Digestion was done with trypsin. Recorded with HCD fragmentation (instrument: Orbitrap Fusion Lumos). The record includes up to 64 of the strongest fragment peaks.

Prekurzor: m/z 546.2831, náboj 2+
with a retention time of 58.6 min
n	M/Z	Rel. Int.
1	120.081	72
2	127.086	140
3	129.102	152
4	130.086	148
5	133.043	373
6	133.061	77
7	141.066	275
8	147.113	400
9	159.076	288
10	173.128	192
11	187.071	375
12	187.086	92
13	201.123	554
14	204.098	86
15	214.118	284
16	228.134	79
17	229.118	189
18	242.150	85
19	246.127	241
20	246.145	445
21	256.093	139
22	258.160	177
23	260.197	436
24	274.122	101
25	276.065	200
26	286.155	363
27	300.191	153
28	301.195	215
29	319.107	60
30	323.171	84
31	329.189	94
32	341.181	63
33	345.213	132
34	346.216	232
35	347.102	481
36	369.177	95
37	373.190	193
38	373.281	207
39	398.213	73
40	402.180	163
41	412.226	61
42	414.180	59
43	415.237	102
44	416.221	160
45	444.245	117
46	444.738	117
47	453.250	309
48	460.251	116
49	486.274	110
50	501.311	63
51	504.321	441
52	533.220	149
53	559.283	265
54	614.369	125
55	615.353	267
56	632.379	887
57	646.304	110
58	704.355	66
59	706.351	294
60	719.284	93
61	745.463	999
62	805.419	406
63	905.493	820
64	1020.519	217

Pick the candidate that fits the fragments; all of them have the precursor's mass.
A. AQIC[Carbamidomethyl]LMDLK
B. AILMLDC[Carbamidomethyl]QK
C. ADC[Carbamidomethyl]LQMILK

ADC[Carbamidomethyl]LQMILK, candidate C. Matching the b and y ions to the spectrum gives 3 for A, 2 for B and 12 for C.

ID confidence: 0.99
Fragment matches:
- y6, 745.463
- y5, 632.379
- y7, 905.493
- b3, 347.102
- y4, 504.321
- y2, 260.197
- y1, 147.113
- b2, 187.071
- Imm-C(cam), 133.043
- y7++, 453.250
- a2, 159.076
- y5-NH3, 615.353
- internal C[Carbamidomethyl]L-CO, 246.127
- y8, 1020.519
- y3, 373.281
- internal DC[Carbamidomethyl], 276.065
- internal LQM, 373.190
- internal C[Carbamidomethyl]LQ, 402.180
- y1-H2O, 129.102
- internal C[Carbamidomethyl]LQM, 533.220
- y1-NH3, 130.086
- y7-NH3++, 444.738
- internal LQMI, 486.274
- internal C[Carbamidomethyl]L, 274.122
- b6, 719.284
- internal LQ, 242.150
- a3, 319.107